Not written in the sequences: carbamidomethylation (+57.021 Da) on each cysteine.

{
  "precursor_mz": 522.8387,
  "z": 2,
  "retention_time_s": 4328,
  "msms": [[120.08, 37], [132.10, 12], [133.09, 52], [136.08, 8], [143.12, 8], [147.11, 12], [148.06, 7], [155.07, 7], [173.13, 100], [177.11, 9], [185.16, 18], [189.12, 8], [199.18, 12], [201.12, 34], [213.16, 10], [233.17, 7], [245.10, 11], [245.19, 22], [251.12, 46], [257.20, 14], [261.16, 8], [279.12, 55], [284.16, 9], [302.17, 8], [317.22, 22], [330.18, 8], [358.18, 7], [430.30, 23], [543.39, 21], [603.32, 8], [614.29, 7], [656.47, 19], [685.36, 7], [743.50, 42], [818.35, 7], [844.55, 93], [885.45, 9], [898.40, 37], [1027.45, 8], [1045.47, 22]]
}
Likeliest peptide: SLTSLILGLK
Assignment confidence: 99%
Modified residues: none
Elemental formula: C48H89N11O14
Calculated mass: 1043.6590 Da
Explained intensity: 45%
Bond coverage: 7 of 9
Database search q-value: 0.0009
Measured neutral mass: 1043.663 Da
Termini: one end was not made by the enzyme
Residues whose order the peaks leave open: S1-L2, G8-L9
Peak labels:
147.11	y1+
317.22	y3+
430.30	y4+
543.39	y5+
656.47	y6+
743.50	y7+
844.55	y8+
201.12	b2+
302.17	b3+
284.16	b3-H2O+
173.13	a2+

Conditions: Protease: trypsin. MS/MS acquired on Orbitrap Exploris 480.